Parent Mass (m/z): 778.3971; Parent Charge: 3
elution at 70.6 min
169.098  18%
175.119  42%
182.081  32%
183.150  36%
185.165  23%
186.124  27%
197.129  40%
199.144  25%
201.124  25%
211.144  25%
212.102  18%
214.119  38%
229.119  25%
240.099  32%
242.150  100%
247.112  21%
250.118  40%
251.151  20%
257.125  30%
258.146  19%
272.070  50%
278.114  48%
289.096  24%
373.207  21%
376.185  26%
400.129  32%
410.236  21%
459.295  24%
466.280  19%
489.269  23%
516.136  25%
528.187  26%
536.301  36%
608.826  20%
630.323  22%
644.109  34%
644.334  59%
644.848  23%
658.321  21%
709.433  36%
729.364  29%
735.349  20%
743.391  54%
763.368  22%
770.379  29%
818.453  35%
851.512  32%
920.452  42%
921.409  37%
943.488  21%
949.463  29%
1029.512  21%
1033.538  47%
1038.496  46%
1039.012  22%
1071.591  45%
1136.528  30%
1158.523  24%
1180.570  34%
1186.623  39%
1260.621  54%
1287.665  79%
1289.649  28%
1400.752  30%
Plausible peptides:
1. LQQQC(+57.02)QFITDGYAAHLAQLK 0.90
Modified residues: carbamidomethylation on C5 | Elemental formula: C103H161N29O31S | Intensity explained: 23% | Protein match: Membrane-associated phosphatidylinositol transfer protein 2 (Pitpnm2, Q6ZPQ6) | Residues: 1223-1242 | Organism: Mus musculus
Identified fragments: b2 (242.15), y4 (459.30), y10++ (536.30), y12++ (644.33), y6 (709.43), y8 (851.51), y10 (1071.59), y11 (1186.62), y12 (1287.67), y13 (1400.75)

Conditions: This one is from Mus musculus. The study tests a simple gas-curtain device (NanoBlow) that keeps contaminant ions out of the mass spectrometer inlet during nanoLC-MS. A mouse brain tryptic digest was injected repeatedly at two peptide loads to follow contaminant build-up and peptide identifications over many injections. Experimental condition: material: brain tryptic digest; dose: 100 ng peptide injected. Digestion protease: trypsin. The instrument was Q Exactive, and the fragmentation method was HCD.